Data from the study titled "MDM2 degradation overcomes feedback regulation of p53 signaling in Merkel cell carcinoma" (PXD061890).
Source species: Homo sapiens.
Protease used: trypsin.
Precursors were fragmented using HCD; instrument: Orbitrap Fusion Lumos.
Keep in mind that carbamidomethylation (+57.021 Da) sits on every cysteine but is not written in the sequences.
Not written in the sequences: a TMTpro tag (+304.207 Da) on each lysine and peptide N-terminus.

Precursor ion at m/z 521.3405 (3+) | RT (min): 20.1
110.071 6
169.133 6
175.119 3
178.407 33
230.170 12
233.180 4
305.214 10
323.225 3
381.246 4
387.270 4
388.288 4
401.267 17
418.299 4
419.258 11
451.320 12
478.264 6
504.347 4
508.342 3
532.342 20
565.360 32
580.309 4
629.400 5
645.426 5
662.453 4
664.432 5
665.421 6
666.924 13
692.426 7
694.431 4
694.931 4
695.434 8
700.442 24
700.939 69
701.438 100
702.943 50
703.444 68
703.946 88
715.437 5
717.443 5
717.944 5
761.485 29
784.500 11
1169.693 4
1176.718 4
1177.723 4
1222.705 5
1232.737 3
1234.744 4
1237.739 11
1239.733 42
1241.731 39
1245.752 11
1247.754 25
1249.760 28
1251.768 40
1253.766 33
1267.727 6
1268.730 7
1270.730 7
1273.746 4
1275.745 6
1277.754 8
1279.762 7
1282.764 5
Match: NILRPVGGK
Confidence: confident, 99%
Could also be: none found
Elemental formula: C58[13C]14H126N16[15N]4O17
Matched intensity: 16%
Taxon: Homo sapiens
Stretches of unproven order: none
Fragment matches: y3 at 565.360, y5 at 761.485, b2 at 532.342, b4++ at 401.267, y1 at 451.320, b4-NH3 at 784.500, b1 at 419.258, cleaved tag at 305.214, b3 at 645.426, y4 at 664.432, y5++ at 381.246, a2 at 504.347, y2 at 508.342